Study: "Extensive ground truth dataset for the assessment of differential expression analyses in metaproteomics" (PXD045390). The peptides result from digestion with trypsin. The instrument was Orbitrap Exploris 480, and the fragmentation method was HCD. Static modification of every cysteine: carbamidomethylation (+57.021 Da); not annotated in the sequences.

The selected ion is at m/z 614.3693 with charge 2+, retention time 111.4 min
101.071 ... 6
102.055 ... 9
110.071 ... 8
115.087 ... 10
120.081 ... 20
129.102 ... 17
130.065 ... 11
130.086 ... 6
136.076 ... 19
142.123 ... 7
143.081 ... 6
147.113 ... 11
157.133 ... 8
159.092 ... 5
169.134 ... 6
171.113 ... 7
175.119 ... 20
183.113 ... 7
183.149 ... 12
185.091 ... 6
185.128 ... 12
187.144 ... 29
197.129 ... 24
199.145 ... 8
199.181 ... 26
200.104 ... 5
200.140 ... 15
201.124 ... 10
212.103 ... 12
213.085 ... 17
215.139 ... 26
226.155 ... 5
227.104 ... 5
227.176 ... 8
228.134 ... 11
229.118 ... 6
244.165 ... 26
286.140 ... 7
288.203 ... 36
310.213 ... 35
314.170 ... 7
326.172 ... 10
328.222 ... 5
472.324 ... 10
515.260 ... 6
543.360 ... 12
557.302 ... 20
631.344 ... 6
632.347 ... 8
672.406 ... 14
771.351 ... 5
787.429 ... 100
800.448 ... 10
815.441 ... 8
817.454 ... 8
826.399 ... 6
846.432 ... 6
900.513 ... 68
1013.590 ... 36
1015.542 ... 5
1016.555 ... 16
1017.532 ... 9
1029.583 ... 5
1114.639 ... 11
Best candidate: LTLIDEAAILR, 0.99
PTMs: none
Chemical formula: C55H98N14O17
Monoisotopic mass: 1226.7234 Da
Share of listed intensity explained: 57%
Backbone bonds with an ion: 9 of 10
Species: Rhizobium johnstonii
Order not shown by the fragments: A8-I9
Peak identities:
m/z 787.43: y7
m/z 900.51: y8
m/z 1013.59: y9
m/z 288.20: y2
m/z 310.21: b3-H2O
m/z 187.14: a2
m/z 215.14: b2
m/z 199.18: int(LI-CO)
m/z 197.13: b2-H2O
m/z 175.12: y1
m/z 672.41: y6
m/z 185.13: int(AI)
m/z 543.36: y5
m/z 1114.64: y10
m/z 201.12: int(ID-CO)
m/z 115.09: int(AA-CO)
m/z 472.32: y4
m/z 102.06: immonium E
m/z 157.13: int(AI-CO)
m/z 227.18: int(LI)
m/z 229.12: int(ID)
m/z 143.08: int(AA)
m/z 328.22: b3